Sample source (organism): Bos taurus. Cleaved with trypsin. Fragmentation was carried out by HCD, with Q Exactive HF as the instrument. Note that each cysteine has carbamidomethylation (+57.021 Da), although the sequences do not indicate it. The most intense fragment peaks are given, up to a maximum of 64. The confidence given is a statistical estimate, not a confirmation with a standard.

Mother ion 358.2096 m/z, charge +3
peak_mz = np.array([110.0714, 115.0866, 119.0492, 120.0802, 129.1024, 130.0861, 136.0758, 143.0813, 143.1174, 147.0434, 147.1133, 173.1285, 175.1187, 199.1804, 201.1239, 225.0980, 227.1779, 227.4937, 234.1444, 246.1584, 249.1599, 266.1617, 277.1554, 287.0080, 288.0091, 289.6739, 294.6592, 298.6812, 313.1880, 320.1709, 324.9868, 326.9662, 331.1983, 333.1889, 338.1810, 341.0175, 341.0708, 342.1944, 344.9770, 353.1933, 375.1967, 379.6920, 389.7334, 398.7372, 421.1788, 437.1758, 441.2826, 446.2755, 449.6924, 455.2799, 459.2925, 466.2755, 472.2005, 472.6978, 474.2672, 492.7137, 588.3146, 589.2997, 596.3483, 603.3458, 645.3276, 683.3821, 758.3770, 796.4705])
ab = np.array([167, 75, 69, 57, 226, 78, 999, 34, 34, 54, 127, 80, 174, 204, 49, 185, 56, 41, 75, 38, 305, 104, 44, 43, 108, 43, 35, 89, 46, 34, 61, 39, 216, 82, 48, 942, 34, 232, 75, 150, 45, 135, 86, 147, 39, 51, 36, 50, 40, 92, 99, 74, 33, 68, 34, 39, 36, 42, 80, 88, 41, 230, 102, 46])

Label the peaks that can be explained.
immonium Y = 136.0758, a2 = 249.1599, y6^2 = 342.1944, y6 = 683.3821, y1-18 = 129.1024, y3 = 331.1983, int. SH = 225.0980, immonium H = 110.0714, int. SHK = 353.1933, y7^2 = 398.7372, y1 = 147.1133, y7^3 = 266.1617, y4 = 459.2925, y8^2 = 455.2799, y5^2 = 298.6812, y7-18^2 = 389.7334, y6-18^2 = 333.1889, int. LS-28 = 173.1285, y5 = 596.3483, y1-17 = 130.0861, y2 = 234.1444, int. LSHK = 466.2755, y8-18^2 = 446.2755, int. LS = 201.1239, int. LSH = 338.1810, y3-18 = 313.1880, y7 = 796.4705, b2 = 277.1554, y5-18^2 = 289.6739, y4-18 = 441.2826, int. LSH-18 = 320.1709

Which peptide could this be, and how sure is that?
YLLSHKPSK [0.99]